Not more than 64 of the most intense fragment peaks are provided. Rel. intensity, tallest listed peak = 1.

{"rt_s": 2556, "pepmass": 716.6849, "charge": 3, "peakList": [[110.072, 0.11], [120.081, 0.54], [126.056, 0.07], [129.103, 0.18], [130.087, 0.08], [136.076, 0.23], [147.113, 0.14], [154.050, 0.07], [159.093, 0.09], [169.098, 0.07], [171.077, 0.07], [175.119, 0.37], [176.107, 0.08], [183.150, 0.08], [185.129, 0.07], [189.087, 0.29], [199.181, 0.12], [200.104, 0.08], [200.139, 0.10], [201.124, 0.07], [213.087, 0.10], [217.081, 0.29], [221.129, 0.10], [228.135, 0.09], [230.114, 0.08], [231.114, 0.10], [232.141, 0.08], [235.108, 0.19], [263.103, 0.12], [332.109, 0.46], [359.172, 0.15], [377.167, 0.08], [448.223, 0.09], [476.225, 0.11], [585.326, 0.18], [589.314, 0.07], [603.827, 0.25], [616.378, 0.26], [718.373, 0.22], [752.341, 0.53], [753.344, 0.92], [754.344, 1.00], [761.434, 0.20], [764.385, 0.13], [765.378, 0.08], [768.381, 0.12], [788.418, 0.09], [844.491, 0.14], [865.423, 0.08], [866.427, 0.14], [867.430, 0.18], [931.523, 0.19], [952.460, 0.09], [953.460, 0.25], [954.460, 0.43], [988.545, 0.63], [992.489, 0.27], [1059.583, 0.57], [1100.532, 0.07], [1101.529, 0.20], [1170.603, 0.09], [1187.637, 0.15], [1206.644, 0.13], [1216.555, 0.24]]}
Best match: LNHNAAFM[+15.9949]QIPMGLEGNFK
ID confidence: 0.90
Competing matches: nothing close
Calculated monoisotopic mass: 2147.0292 Da
Precursor mass error: +1.7 ppm
Matched intensity: 14%
Cleavages seen: 5 of 18
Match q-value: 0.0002
From protein: Elongation factor G, mitochondrial (GFM1, Q96RP9)
Position in protein: 194-212
Order taken from the database: L1-N2, H3-F7, M8-I10, M12-F18
Fragment annotation:
ion	m/z
Imm-H	110.072
Imm-F	120.081
y1-H2O	129.103
y1-NH3	130.087
y1	147.113
a2	200.139
b2	228.135
b4-H2O 2+	231.114
y8 2+	448.223
b7	768.381
y9	992.489
Further peaks fit a co-eluting peptide: SEDFSLPAYMDR, charge 2, m/z 715.82; its peaks: y1 175.119, b2 217.081, b3 332.109, y6 752.341, y7 865.423, y8 952.460

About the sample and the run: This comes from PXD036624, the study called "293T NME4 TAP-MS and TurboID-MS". The sample material stems from Homo sapiens. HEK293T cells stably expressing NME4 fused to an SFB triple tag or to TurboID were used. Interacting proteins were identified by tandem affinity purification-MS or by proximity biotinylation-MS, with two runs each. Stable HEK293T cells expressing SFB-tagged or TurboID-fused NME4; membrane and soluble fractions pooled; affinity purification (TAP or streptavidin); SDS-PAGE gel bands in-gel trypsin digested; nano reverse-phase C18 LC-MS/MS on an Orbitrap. Experimental condition: strain: HEK293T; material: cells; treatment: bait: NME4. Digestion enzyme: trypsin. The mass spectrometer used was Q Exactive HF, with HCD as the fragmentation method.